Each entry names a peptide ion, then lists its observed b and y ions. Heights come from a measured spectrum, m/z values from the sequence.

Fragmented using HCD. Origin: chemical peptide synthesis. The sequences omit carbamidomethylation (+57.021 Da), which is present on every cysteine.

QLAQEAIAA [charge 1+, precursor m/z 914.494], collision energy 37
161.092 4 y2
242.150 52 b2
313.187 100 b3
441.246 10 b4
570.288 12 b5
641.325 11 b6

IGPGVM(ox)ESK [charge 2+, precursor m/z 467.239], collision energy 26
147.113 1 y1
171.113 5 b2
234.145 4 y2
268.166 1 b3
325.187 1 b4
333.660 1 y6^2
363.187 1 y3
382.186 100 y7^2
410.697 23 y8^2
424.255 1 b5
510.223 3 y4
571.291 1 b6
609.291 2 y5
666.313 8 y6
763.365 12 y7
787.365 1 b8
820.387 21 y8

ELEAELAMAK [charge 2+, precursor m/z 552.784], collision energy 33
147.113 29 y1
218.150 51 y2
243.134 43 b2
267.159 1 y5^2
331.681 1 y6^2
349.190 59 y3
367.199 2 y7^2
372.177 7 b3
420.228 78 y4
443.214 5 b4
533.312 74 y5
572.256 1 b5
662.354 67 y6
733.391 100 y7
756.377 1 b7
862.434 80 y8
975.518 4 y9

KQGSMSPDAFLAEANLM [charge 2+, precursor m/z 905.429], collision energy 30
150.058 17 y1
257.161 9 b2
263.142 78 y2
377.185 23 y3
401.214 13 b4
448.222 26 y4
451.705 15 b9^2
525.240 42 b10^2
532.255 40 b5
577.265 7 y5
581.782 72 b11^2
617.300 78 b12^2
619.287 77 b6
648.302 9 y6
681.822 61 b13^2
716.340 9 b7
717.340 38 b14^2
761.386 6 y7
774.362 21 b15^2
830.904 84 b16^2
902.404 60 b9
1049.472 100 b10
1162.556 84 b11
1191.571 4 y11
1233.593 52 b12
1362.636 18 b13
1433.673 7 b14

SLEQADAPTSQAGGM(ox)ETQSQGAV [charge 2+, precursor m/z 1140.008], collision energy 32
118.086 20 y1
189.123 16 y2
201.123 66 b2
330.166 54 b3
374.203 24 y4
458.225 64 b4
461.235 23 y5
529.262 44 b5
589.294 17 y6
644.289 41 b6
715.326 100 b7
913.426 20 b9
1080.463 26 y11
1128.517 18 b11
1564.691 44 y16

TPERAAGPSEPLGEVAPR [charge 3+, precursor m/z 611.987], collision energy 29
175.119 8 y1
199.108 5 b2
272.172 7 y2
342.177 2 b7^2
343.209 12 y3
390.704 4 b8^2
419.743 96 y8^2
434.220 11 b9^2
442.277 21 y4
484.251 4 b4
484.264 4 y9^2
498.741 25 b10^2
547.267 22 b11^2
571.320 13 y5
603.809 10 b12^2
626.326 16 b6
628.341 100 y6
632.320 2 b13^2
683.347 23 b7
696.841 7 b14^2
741.425 24 y7
746.376 3 b15^2
780.400 5 b8
818.426 5 y16^2
838.478 68 y8
867.432 15 b9
967.521 3 y9
996.474 58 b10

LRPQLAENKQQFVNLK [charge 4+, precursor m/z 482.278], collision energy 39
147.113 27 y1
248.156 4 b4^2
260.197 19 y2
270.192 35 b2
304.698 8 b5^2
340.216 2 b6^2
367.245 6 b3
374.240 27 y3
473.308 15 y4
485.269 2 b12^3
495.304 100 b4
502.798 5 y8^2
559.819 5 y9^2
608.388 27 b5
620.377 15 y5
624.341 3 y10^2
659.859 4 y11^2
679.425 5 b6
748.435 11 y6
808.468 2 b7
876.494 10 y7
922.510 2 b8
1004.589 3 y8
1050.605 1 b9
1118.632 1 y9

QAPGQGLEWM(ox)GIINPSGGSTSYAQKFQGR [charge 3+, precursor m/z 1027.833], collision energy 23
175.119 6 y1
200.103 25 b2
297.156 6 b3
354.177 5 b4
360.199 42 y3
482.236 8 b5
507.267 9 y4
636.820 5 y11^2
652.341 7 b7
665.331 8 y12^2
693.842 9 y13^2
781.384 7 b8
785.884 100 y15^2
834.458 7 y7
842.906 64 y16^2
899.448 44 y17^2
967.463 11 b9
984.500 46 y19^2
1058.018 25 y20^2
1151.058 47 y21^2
1215.579 33 y22^2
1272.633 10 y11
1300.632 55 y24^2
1441.698 74 y27^2
1570.761 15 y15
1684.804 7 y16

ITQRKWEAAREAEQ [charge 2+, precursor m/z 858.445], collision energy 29
147.076 5 y1
499.299 15 b4
620.849 19 b10^2
685.370 19 b11^2
751.379 12 y12^2
774.374 46 y7
785.410 100 b13^2
942.516 38 b7
1013.553 8 b8
1089.496 18 y9
1217.591 31 y10

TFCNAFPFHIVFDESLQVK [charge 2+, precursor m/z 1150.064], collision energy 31
147.113 16 y1
246.181 49 y2
249.123 22 b2
374.240 17 y3
574.356 16 y5
594.234 89 b5
703.398 45 y6
779.917 15 y13^2
818.425 17 y7
853.451 18 y14^2
965.494 40 y8
1026.006 24 y17^2
1064.562 66 y9
1122.483 23 b9
1314.705 26 y11
1334.635 21 b11
1558.826 100 y13

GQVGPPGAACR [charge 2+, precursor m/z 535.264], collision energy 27
186.087 78 b2
285.156 14 b3
364.679 80 y7^2
393.190 12 y8^2
442.724 16 y9^2
631.298 26 y6
728.351 48 y7
785.372 100 y8
884.441 40 y9